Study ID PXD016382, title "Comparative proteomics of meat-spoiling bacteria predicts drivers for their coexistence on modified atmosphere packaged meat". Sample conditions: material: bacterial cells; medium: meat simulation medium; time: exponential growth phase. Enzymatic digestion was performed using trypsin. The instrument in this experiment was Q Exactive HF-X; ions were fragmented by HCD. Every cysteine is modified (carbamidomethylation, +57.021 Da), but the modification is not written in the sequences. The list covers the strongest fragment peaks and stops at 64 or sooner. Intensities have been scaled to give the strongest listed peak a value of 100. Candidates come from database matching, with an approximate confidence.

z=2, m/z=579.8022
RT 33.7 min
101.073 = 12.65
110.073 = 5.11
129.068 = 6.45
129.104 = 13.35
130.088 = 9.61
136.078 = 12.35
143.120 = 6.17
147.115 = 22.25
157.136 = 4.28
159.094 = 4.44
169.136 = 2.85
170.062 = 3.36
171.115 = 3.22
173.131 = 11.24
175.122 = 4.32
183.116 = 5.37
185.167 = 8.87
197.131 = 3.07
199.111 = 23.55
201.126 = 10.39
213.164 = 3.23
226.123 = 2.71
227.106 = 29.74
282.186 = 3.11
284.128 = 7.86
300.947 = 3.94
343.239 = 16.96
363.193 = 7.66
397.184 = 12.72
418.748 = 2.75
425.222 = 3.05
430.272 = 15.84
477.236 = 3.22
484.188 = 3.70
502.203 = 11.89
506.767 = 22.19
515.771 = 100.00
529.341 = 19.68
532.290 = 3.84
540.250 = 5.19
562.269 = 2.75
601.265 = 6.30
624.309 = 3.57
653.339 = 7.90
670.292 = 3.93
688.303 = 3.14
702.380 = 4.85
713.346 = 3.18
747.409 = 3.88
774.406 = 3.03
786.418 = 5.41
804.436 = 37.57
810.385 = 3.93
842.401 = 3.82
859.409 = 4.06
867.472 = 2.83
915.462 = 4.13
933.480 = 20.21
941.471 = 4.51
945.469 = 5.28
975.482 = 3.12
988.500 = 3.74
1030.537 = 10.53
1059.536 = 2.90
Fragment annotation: 147.115 = y1 +K, 343.239 = y3 +PV, 430.272 = y4 +S, 529.341 = y5 +V, 747.409 = y6 +W(diox), 804.436 = y7 +G, 933.480 = y8 +E, 1030.537 = y9 +P, 515.771 = y9++, 129.068 = b2 +GA, 226.123 = b3 +P, 129.104 = y1-H2O, 130.088 = y1-NH3, 915.462 = y8-H2O, 506.767 = y9-H2O++, 101.073 = a2, 169.136 = int. PV-CO, 197.131 = int. PV, 199.111 = int. PE-CO, 227.106 = int. PE, 284.128 = int. PEG, 502.203 = int. PEGW(diox), 688.303 = int. PEGW(diox)VS, 159.094 = Imm-W
Proposed peptide: GAPEGW(diox)VSPVK - very likely
Modifications: dioxidation on W6; Calculated monoisotopic mass: 1157.5717 Da; Precursor mass error: +15.7 ppm; Cleavages seen: 8 of 10; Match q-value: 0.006; From protein: Large ribosomal subunit protein uL16 (rplP, A0A1D2KCY3); Position in protein: 88-98; Protein's organism: Brochothrix thermosphacta; Neutral mass: 1157.590 Da; Order taken from the database: G1-A2, P9-V10